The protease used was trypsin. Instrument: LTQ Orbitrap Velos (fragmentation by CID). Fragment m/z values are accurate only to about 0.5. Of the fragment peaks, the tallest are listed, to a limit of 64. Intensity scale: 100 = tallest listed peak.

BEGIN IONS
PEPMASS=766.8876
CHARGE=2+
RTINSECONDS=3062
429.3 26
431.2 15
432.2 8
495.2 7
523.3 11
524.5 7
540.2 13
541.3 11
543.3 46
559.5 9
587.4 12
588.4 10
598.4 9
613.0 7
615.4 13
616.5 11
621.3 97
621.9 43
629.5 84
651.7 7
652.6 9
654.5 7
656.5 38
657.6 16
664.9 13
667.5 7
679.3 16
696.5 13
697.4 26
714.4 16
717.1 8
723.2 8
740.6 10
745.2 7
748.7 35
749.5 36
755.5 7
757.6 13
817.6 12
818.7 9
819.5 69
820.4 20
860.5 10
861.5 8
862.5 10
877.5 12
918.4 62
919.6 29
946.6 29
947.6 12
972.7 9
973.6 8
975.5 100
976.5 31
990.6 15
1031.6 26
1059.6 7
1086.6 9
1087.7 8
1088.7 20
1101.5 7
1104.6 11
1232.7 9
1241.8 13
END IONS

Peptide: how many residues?
Residues: 15.

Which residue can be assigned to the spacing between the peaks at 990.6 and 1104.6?
The interval measures 114.0 and matches asparagine (N), residue mass 114.0.

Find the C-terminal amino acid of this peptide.
Lysine [K].

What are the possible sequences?
  DNAGSIGVYINPANK [near certain]

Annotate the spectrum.
429.3 → y4
543.3 → y5
656.5 → y6
819.5 → y7
918.4 → y8
975.5 → y9
1088.7 → y10
1232.7 → y12
652.6 → y13 2+
615.4 → b7
714.4 → b8
877.5 → b9
990.6 → b10
1104.6 → b11
540.2 → b6-H2O
696.5 → b8-H2O
697.4 → b8-NH3
860.5 → b9-NH3
1086.6 → b11-H2O
657.6 → y6 M+1
820.4 → y7 M+1
919.6 → y8 M+1
976.5 → y9 M+1

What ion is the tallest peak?
The ion observed at m/z 975.5 is y9. It represents the last 9 residues (GVYINPANK), charge 1+.

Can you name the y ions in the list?
y4, y5, y6, y7, y8, y9, y10, y12 and y13.